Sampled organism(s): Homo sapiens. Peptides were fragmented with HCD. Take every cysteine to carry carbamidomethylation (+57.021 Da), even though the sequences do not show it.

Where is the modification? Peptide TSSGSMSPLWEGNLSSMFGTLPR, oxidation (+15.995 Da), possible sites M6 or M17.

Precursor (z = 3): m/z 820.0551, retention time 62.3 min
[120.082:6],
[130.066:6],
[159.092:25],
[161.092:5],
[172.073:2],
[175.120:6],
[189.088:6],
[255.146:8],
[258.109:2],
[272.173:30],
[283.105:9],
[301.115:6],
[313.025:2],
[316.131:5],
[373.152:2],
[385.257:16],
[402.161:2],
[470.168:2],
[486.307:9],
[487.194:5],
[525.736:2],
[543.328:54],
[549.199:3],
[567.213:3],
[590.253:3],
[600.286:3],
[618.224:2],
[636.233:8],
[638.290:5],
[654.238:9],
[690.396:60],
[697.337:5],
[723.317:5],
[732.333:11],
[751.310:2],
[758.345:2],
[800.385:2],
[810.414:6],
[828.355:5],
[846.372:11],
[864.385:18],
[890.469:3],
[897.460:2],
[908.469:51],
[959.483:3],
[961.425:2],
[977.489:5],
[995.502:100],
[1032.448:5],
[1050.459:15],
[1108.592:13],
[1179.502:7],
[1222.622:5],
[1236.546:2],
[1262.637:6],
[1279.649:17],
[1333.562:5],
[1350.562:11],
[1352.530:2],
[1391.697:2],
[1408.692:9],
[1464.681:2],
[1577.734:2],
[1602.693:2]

The modification is placed on M6, which gives TSSGSM[Oxidation]SPLWEGNLSSMFGTLPR. Ion evidence (b9 at 864.385, y8 at 908.469 and y9 at 995.502) fits M6, not M17.

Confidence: 99%
What each peak is:
- 120.082: imm(F)
- 159.092: imm(W)
- 161.092: a2
- 172.073: GN internal
- 175.120: y1
- 189.088: b2
- 255.146: y2-NH3
- 258.109: b3-H2O
- 272.173: y2
- 283.105: EGN-H2O internal
- 301.115: EGN internal
- 316.131: WE internal
- 373.152: WEG internal
- 385.257: y3
- 402.161: b5-H2O
- 486.307: y4
- 487.194: WEGN internal
- 543.328: y5
- 549.199: b6-H2O
- 567.213: b6
- 636.233: b7-H2O
- 654.238: b7
- 690.396: y6
- 697.337: PLWEGN internal
- 800.385: b9-CH4SO
- 846.372: b9-H2O
- 864.385: b9
- 908.469: y8
- 977.489: y9-H2O
- 995.502: y9
- 1032.448: b10-H2O
- 1050.459: b10
- 1108.592: y10
- 1179.502: b11
- 1222.622: y11
- 1279.649: y12
- 1350.562: b13
- 1408.692: y13
- 1577.734: y14-NH3